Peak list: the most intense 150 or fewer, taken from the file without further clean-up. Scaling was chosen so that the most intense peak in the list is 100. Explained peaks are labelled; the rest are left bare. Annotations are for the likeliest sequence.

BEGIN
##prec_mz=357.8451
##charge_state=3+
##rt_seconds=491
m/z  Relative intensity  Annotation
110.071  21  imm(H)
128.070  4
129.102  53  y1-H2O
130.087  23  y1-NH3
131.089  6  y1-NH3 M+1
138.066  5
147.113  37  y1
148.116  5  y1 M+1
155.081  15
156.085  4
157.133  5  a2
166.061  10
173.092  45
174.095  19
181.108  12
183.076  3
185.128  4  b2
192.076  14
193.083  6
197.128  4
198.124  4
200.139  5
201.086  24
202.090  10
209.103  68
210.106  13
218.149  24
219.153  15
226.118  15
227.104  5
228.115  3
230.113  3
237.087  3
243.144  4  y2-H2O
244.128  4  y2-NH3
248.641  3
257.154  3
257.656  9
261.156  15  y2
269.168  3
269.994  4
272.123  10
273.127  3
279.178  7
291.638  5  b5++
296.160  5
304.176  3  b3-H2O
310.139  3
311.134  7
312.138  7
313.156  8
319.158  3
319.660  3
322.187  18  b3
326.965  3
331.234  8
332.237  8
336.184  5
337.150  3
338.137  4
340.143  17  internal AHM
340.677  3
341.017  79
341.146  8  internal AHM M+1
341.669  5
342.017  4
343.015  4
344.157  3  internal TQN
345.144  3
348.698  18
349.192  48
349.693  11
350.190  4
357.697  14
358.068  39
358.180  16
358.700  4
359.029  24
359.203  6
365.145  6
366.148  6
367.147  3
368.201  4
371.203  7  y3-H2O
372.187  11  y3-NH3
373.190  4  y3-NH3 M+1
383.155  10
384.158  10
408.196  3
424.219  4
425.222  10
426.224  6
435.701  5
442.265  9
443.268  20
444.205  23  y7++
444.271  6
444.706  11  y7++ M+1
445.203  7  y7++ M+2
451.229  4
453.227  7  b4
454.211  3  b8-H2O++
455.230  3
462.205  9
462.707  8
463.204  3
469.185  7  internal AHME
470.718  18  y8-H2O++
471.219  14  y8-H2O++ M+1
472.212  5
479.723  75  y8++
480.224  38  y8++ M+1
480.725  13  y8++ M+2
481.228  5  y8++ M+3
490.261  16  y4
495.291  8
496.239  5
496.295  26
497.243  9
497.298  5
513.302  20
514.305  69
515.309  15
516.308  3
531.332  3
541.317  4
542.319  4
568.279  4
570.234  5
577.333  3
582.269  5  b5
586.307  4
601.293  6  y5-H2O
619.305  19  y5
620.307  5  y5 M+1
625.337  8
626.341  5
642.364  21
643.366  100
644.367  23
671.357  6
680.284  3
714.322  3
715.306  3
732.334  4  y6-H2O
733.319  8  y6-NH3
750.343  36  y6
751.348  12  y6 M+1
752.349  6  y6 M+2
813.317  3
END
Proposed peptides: {"LAHMETQNK": "near certain, 99%"}
PTMs: none
Formula: C44H74N14O15S
Matched intensity: 33%
Bond coverage: 7 of 8
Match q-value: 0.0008
Source protein: Periplasmic chaperone Spy (spy, Q8XDZ4)
Protein positions: 117-125
Protein's organism: Escherichia coli
Neutral mass: 1070.513 Da
Order not fixed by the main ion series: T6-Q7

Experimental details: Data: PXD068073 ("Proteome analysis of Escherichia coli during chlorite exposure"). In terms of species, the sample is from Escherichia coli. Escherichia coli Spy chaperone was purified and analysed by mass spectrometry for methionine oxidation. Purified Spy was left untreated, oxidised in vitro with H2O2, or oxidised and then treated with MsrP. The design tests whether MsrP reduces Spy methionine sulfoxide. The protease used was trypsin. The mass spectrometer used for acquisition was Orbitrap Astral.